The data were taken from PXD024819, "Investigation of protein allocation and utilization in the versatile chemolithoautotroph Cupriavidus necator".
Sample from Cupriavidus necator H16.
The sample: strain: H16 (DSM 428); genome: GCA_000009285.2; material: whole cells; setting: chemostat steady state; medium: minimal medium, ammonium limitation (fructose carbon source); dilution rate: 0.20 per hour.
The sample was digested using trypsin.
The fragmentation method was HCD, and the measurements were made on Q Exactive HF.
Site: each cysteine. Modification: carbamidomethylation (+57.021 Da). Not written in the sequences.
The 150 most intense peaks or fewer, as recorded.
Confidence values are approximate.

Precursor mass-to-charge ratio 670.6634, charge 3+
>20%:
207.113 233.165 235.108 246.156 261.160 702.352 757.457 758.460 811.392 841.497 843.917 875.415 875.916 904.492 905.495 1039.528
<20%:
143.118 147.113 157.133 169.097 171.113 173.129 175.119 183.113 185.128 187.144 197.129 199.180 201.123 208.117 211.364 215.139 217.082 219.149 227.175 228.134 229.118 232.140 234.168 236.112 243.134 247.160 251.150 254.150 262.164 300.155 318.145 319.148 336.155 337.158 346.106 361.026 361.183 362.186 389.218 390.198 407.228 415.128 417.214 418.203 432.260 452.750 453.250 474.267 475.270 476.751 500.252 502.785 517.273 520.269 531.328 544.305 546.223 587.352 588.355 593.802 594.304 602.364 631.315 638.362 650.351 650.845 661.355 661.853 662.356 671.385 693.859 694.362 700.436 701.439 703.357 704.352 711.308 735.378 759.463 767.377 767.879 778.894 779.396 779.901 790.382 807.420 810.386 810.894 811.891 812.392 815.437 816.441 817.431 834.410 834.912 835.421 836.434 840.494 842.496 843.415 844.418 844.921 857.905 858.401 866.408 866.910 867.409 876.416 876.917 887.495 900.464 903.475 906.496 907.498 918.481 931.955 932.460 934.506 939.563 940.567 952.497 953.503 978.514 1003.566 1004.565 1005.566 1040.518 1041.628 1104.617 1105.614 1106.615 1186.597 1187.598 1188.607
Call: FIESM(ox)SLFSHLANVGDAR
Chance of being right: 99%
Modifications: oxidation on M5
Molecular formula: C88H136N24O28S
Calculated monoisotopic mass: 2008.9677 Da
Error: +0.4 ppm
Bonds covered: 17 of 17
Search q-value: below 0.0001
From protein: O-Acetylhomoserine sulfhydrylase (metY1, Q0KC18)
Location: 356-373
Observed mass: 2008.968 Da
Labelled peaks:
a(2): 233.165
y(2): 246.156
y(16)²⁺: 875.415
y(16)²⁺ iso1: 875.916
b(2): 261.160
y(7): 702.352
y(15)²⁺ iso1: 811.392
y(16)-CH4SO²⁺ iso1: 843.917
y(10): 1039.528
y(16)-CH4SO²⁺: 843.415
y(15)²⁺: 810.894
y(16)²⁺ iso2: 876.416
y(8): 815.437
y(11): 1186.597
a(2) iso1: 234.168
y(16)-H2O²⁺: 866.408
y(15)²⁺ iso2: 811.891
y(3): 361.183
y(9): 952.497
y(1): 175.119
y(6): 631.315
y(16)-H2O²⁺ iso1: 866.910
y(13)²⁺: 693.859
y(15)-CH4SO²⁺: 778.894
y(16)-CH4SO²⁺ iso2: 844.418
y(11) iso1: 1187.598
y(13)²⁺ iso1: 694.362
y(4): 418.203
y(15)-CH4SO²⁺ iso1: 779.396
y(7) iso1: 703.357
y(16)²⁺ iso3: 876.917
y(11)²⁺: 593.802
y(16)-H2O²⁺ iso2: 867.409
y(8) iso1: 816.441
y(9) iso1: 953.503
y(15)²⁺ iso3: 812.392
y(14)²⁺: 767.377
y(11)²⁺ iso1: 594.304
y(9)²⁺: 476.751
y(17)²⁺: 931.955
y(14)²⁺ iso1: 767.879
b(2) iso1: 262.164
y(15)-CH4SO²⁺ iso2: 779.901
b(6): 711.308
y(14)-CH4SO²⁺: 735.378
y(3) iso1: 362.186
y(2) iso1: 247.160
y(11) iso2: 1188.607
y(10)²⁺: 520.269
y(5): 517.273
y(16)-CH4SO²⁺ iso3: 844.921
y(17)²⁺ iso1: 932.460